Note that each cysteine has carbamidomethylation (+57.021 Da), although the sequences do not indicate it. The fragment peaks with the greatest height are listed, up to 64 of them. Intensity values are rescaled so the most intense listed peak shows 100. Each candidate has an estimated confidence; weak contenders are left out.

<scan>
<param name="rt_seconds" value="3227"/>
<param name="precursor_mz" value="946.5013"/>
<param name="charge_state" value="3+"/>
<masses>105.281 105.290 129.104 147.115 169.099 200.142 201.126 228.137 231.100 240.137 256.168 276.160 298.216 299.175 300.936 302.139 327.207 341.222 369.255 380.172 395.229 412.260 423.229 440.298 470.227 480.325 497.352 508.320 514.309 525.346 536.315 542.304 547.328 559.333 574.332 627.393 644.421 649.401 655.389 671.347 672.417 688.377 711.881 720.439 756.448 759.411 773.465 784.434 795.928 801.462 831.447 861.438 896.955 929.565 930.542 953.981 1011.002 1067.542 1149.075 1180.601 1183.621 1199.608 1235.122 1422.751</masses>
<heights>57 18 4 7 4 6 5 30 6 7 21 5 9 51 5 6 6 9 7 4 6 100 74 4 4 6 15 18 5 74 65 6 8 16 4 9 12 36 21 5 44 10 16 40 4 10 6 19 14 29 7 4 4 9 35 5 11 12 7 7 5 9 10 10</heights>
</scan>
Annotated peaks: 547.328 -> y5, 759.411 -> y7 +PD, 861.438 -> y15++, 896.955 -> y16++ +A, 953.981 -> y17++ +N, 1011.002 -> y18++ +N, 1067.542 -> y19++ +L, 1149.075 -> y20++ +Y, 1199.608 -> y21++ +T, 1235.122 -> y22++ +A, 256.168 -> b3 +AAL, 369.255 -> b4 +L, 440.298 -> b5 +A
Putative IDs:
1. AALLATYLNNAQTNFQSEKPDGTTIR (90%)
PTMs: none
Calculated mass: 2836.4355 Da
Explained intensity: 10%
Bonds covered: 11 of 25
Source protein: Bifunctional metallophosphatase/5'-nucleotidase (RAK27_13095, A0AAW9JWC3)
Neutral mass: 2836.482 Da
Residues the ladder does not order: A1-L3, Q12-K19, P20-D21, G22-R26

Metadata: Sample details: material: bacterial cells; medium: meat simulation medium; time: exponential growth phase. Enzymatic digestion was performed using trypsin. MS instrument: Q Exactive HF-X | fragmentation: HCD.